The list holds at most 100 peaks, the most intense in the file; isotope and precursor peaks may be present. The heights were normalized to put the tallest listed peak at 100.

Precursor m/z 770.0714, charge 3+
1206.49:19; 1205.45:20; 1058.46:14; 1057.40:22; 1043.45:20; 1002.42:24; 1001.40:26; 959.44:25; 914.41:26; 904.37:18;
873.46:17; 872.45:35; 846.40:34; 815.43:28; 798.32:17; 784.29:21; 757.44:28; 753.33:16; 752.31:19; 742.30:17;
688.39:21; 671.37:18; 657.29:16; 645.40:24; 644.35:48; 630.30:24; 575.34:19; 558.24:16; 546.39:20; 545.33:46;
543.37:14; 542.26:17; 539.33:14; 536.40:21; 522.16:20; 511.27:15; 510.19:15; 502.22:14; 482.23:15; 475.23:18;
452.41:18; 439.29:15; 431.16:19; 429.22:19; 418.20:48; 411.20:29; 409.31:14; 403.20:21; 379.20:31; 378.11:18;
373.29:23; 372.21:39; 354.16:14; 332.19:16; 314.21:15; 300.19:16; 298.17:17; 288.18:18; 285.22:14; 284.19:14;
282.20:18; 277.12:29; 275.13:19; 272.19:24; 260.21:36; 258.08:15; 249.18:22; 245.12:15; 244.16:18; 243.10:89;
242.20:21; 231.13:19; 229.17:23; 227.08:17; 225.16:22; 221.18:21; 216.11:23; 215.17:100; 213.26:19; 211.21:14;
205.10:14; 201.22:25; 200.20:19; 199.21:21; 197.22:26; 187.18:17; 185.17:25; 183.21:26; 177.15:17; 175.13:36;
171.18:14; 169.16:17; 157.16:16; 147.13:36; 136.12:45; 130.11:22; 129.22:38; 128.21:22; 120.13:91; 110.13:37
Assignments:
| m/z | ion |
|---|---|
| 175.13 | y1 |
| 288.18 | y2 |
| 431.16 | y3 |
| 545.33 | y4 |
| 644.35 | y5 |
| 757.44 | y6 |
| 872.45 | y7 |
| 185.17 | b2 |
| 242.20 | b3 |
| 379.20 | b4 |
| 575.34 | b6 |
| 688.39 | b7 |
| 409.31 | b8++ |
| 110.13 | immonium H |
| 120.13 | immonium F |
| 546.39 | y4 isotope |
| 645.40 | y5 isotope |
| 873.46 | y7 isotope |
Ranking:
#1 LAGHPVIESQAGFEDLVNE[+14.0157]LR (confidence 85%)
Mods: methylation on E19 | Chemical formula: C102H162N28O33 | Calculated mass: 2307.1859 Da | Mass error: +2.8 ppm | Intensity explained: 23% | Bond coverage: 13 of 20 | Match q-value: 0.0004 | Protein: Uncharacterized protein (SPN3US_0225, G5DEW8) | Protein's organism: Salmonella phage | Residues the ladder does not order: L1-A2, P5-V6, S9-E14

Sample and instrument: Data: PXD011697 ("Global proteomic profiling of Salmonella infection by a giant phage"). The sample was taken from Salmonella phage SPN3US. Sample conditions: material: cells; medium: M9CA medium with glucose. Digestion of the proteins employed trypsin. Mass spectrometer: Orbitrap Fusion Lumos. Fragments were measured at unit resolution, so match them within 0.5 m/z.